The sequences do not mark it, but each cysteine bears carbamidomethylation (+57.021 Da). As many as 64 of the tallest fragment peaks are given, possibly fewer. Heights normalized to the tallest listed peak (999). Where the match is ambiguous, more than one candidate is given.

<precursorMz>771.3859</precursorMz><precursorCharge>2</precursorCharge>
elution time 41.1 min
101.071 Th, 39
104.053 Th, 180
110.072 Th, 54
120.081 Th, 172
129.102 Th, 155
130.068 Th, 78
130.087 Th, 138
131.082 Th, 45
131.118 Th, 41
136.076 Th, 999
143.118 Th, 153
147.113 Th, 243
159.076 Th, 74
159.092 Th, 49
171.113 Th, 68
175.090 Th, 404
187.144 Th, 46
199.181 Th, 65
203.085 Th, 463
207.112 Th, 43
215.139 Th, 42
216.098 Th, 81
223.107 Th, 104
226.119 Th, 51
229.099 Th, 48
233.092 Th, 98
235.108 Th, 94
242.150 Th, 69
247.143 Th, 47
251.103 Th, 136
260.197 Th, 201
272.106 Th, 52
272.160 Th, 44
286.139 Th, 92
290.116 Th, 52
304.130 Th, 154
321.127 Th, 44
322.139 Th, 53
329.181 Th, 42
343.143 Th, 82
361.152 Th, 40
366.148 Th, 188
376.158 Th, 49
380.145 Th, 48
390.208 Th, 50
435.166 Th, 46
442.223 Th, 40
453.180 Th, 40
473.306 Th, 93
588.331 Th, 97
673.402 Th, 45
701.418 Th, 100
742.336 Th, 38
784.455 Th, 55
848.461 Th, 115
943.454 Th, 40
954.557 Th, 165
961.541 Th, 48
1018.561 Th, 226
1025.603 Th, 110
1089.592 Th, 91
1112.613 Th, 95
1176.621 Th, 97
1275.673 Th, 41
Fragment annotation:
imm Y	136.08
b2	203.09
a2	175.09
y1	147.11
y9	1018.56
y2	260.20
b3	366.15
imm M	104.05
y9-64	954.56
y1-18	129.10
internal AYS-18	304.13
internal GL-28	143.12
y1-17	130.09
internal YS	251.10
y7	848.46
y10-64	1025.60
internal YS-28	223.11
y6	701.42
internal YS-18	233.09
y11	1176.62
y5	588.33
internal AY	235.11
y4	473.31
y10	1089.59
internal SAG	216.10
internal SA	159.08
internal AGL	242.15
internal GL	171.11
y7-64	784.46
internal AYS	322.14
y8	961.54
b4-18	435.17
internal SA-28	131.08
internal AY-28	207.11
internal SAGL	329.18
b4	453.18
Best match: MAYSAGLM[Oxidation]IDNVLK (almost certain, 99%)
Modified residues: oxidation on M8 | Elemental formula: C67H112N16O21S2 | Calculated monoisotopic mass: 1540.7629 Da | Mass error: -3.7 ppm | Measured neutral mass: 1540.757 Da

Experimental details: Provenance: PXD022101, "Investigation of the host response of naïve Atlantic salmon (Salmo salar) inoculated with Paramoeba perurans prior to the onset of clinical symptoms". The origin of the sample is Salmo salar. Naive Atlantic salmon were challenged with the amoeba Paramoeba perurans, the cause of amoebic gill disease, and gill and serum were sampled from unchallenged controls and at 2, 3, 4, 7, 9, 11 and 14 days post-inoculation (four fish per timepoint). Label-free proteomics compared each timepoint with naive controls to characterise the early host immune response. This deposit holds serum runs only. Conditions of this sample: material: blood serum. The digestion used trypsin. These are HCD spectra acquired on Q Exactive.